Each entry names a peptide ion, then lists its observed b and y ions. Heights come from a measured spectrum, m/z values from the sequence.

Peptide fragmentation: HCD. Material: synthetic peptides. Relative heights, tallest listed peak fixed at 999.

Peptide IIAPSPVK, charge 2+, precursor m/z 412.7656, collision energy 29
147.113 [350] y1
227.175 [310] b2
264.163 [60] y5^2
343.234 [420] y3
430.266 [180] y4
527.319 [340] y5
598.356 [999] y6
711.440 [260] y7

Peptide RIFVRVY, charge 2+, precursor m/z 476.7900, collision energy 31
182.081 [430] y1
270.192 [100] b2
281.150 [150] y2
336.719 [999] b5^2
386.253 [110] b6^2
417.261 [310] b3
437.251 [50] y3
516.329 [410] b4
536.319 [130] y4
683.388 [629] y5
796.472 [480] y6

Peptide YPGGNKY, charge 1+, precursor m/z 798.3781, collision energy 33
261.123 [150] b2
310.176 [270] y2
318.145 [70] b3
375.166 [110] b4
424.219 [70] y3
481.241 [110] y4
489.209 [350] b5
538.262 [230] y5
617.304 [509] b6
635.315 [999] y6

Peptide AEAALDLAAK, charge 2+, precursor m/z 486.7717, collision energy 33
147.113 [70] y1
201.087 [999] b2
218.150 [160] y2
272.124 [290] b3
289.187 [240] y3
315.695 [20] y6^2
343.161 [50] b4
351.213 [10] y7^2
402.271 [270] y4
517.298 [350] y5
630.382 [410] y6
701.419 [390] y7
772.456 [829] y8
901.499 [30] y9